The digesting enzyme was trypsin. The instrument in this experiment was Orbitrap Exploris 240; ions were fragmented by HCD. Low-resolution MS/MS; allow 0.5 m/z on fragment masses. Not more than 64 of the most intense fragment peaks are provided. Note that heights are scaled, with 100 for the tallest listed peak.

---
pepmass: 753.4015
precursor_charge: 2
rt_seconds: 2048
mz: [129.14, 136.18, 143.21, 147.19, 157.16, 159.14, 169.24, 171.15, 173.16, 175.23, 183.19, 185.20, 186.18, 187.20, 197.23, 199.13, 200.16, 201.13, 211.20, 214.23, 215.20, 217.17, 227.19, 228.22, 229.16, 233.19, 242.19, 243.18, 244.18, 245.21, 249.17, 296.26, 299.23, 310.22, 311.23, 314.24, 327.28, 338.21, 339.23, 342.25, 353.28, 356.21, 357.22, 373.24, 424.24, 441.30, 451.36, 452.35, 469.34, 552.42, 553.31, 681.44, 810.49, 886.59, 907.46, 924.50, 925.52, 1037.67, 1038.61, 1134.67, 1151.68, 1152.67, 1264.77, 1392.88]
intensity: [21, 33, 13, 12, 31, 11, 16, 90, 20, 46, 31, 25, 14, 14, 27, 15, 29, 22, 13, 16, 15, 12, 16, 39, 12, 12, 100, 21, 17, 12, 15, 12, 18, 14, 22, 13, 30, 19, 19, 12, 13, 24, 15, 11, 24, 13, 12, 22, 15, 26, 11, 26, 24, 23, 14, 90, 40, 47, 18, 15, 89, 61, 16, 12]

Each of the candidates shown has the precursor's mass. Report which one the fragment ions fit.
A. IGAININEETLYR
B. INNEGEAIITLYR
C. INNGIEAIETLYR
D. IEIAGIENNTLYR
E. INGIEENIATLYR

A, that is, IGAININEETLYR. Matching the b and y ions to the spectrum gives 14 for A, 7 for B, 8 for C, 7 for D and 6 for E.

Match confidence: 0.99
Interpreted peaks: 175.23 = y1; 338.21 = y2; 552.42 = y4; 681.44 = y5; 810.49 = y6; 924.50 = y7; 1037.67 = y8; 1151.68 = y9; 1264.77 = y10; 1392.88 = y12; 171.15 = b2; 242.19 = b3; 469.34 = b5; 157.16 = y1-H2O; 907.46 = y7-NH3; 1134.67 = y9-NH3; 452.35 = b5-NH3; 143.21 = a2; 214.23 = a3; 327.28 = a4; 441.30 = a5; 451.36 = y3 or b5-H2O; 136.18 = imm. Y; 553.31 = y4 iso1; 925.52 = y7 iso1; 1152.67 = y9 iso1